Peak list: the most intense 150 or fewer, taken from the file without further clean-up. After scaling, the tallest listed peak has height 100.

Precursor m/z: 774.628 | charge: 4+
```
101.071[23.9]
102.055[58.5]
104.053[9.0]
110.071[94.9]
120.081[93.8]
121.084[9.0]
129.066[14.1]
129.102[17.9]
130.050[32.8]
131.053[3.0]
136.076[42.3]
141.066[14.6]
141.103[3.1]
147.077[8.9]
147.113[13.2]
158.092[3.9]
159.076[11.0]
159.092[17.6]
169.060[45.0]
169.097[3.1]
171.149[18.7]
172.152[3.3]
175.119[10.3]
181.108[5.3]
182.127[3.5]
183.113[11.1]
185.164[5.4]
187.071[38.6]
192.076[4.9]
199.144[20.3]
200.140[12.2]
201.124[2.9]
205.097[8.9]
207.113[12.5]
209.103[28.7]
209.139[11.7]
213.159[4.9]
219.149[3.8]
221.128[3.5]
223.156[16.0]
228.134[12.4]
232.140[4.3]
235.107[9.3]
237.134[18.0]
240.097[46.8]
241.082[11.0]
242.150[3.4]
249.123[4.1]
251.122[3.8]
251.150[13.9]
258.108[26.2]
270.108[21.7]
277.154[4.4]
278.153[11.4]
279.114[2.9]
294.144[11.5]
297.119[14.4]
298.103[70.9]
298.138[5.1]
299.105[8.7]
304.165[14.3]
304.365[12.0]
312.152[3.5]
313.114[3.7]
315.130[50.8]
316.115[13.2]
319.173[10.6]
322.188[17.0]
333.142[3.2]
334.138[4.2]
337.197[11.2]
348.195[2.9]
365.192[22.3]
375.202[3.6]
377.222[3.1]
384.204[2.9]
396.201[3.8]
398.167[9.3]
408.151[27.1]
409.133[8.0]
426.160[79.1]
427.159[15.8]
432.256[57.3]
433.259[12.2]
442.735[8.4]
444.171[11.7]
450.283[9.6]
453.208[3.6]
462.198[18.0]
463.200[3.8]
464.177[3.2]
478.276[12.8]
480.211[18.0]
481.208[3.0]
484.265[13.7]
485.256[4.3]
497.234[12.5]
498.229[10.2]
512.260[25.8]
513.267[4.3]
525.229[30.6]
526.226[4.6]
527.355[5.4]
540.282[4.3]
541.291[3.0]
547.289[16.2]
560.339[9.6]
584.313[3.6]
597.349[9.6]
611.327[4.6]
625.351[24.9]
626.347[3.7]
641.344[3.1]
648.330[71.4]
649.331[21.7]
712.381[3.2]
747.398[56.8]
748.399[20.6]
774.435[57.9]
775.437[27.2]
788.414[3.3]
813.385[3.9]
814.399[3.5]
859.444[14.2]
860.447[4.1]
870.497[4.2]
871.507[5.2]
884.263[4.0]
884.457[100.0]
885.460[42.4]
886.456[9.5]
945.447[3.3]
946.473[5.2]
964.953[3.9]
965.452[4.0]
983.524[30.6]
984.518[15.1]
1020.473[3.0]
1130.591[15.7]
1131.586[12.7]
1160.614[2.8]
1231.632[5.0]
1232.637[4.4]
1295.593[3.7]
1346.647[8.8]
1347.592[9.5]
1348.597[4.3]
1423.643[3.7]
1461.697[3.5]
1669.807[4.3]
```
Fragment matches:
175.119 → y1
232.140 → y2
319.173 → y3
432.256 → y4
547.289 → y5
648.330 → y6
747.398 → y7
884.457 → y8
442.735 → y8^2
983.524 → y9
1130.591 → y10
1231.632 → y11
964.953 → y17^2
187.071 → b2
316.115 → b3
444.171 → b4
158.092 → y1-NH3
169.060 → b2-H2O
298.103 → b3-H2O
426.160 → b4-H2O
525.229 → b5-H2O
102.055 → a1
159.076 → a2
181.108 → int AH-CO
183.113 → int VT-H2O
200.140 → int QV-CO
201.124 → int VT
205.097 → int FG
207.113 → int YA-CO
209.103 → int AH
209.139 → int VH-CO
221.128 → int TF-CO
223.156 → int HI-CO
228.134 → int QV
235.107 → int YA
237.134 → int VH
240.097 → int EQ-H2O
249.123 → int TF
251.150 → int HI
258.108 → int EQ
277.154 → int IY
297.119 → int GEQ-H2O
304.165 → int VFG
315.130 → int GEQ
322.188 → int AHI
365.192 → int GVAH
375.202 → int QVF
384.204 → int FVH
453.208 → int HVTD
464.177 → int SFND
101.071 → immonium Q
110.071 → immonium H
120.081 → immonium F
136.076 → immonium Y
121.084 → immonium F iso1
299.105 → b3-H2O iso1
433.259 → y4 iso1
649.331 → y6 iso1
748.399 → y7 iso1
885.460 → y8 iso1
886.456 → y8 iso2
965.452 → y17^2 iso1
1131.586 → y10 iso1
1232.637 → y11 iso1
Candidate peptides:
- EGEQVFGVAHIYASFNDTFVHVTDLSGR (prob. 0.99)
Theoretical neutral mass: 3094.4785 Da; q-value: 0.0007; Measured neutral mass: 3094.483 Da

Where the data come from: Sample: Prorocentrum donghaiense. Sample conditions: material: cells (field phytoplankton); setting: coastal sea, dinoflagellate bloom area; extract: tryptic peptides, high-pH reversed-phase fraction. The proteins underwent trypsin digestion. Data were collected with HCD fragmentation on Q Exactive HF.